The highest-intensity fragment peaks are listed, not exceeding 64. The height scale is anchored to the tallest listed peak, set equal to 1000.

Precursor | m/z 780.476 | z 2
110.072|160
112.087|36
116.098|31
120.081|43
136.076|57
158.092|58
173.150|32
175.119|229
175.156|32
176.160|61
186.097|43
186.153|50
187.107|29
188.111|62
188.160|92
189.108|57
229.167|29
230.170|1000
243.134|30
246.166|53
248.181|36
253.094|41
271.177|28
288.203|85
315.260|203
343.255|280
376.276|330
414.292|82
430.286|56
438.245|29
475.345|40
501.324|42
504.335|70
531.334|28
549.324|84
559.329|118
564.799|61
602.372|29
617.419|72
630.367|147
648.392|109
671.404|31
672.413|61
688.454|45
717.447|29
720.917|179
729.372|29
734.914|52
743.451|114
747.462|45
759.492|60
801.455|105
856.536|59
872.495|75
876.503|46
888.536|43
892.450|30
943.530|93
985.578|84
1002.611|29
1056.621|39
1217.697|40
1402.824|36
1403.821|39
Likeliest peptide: [+229.1629]-ISELEAALQK[+229.1629]
Confidence: secure, 99%
PTMs: a TMT 6/10/11-plex tag on the N-terminus and a TMT 6/10/11-plex tag on K10 | Calculated mass: 1558.9336 Da | Matched intensity: 49% | Cleavages seen: 9 of 9 | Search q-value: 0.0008 | From protein: Protein Hook homolog 1 (Hook1, Q8BIL5) | Protein's organism: Mus musculus | Neutral mass: 1558.937 Da | Residues whose order the peaks leave open: none
Labelled peaks: 376.28 (y1), 504.34 (y2), 617.42 (y3), 688.45 (y4), 759.49 (y5), 888.54 (y6), 1217.70 (y9), 343.26 (b1), 430.29 (b2), 559.33 (b3), 672.41 (b4), 801.46 (b5), 872.50 (b6), 943.53 (b7), 1056.62 (b8), 315.26 (a1), 531.33 (a3), 230.17 (cleaved tag)

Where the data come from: The biological source of the sample is Mus musculus. Experimental condition: strain: C57BL/6 background; material: tibialis anterior muscle; health: mixed: healthy and Duchenne muscular dystrophy models; time: 16 weeks of age; multiplexed genotypes: wild type, mdx, mdx52 (3 mice each); fraction: IEF fraction 50. Digestion of the proteins employed trypsin. Fragmentation by HCD; spectra measured on Q Exactive.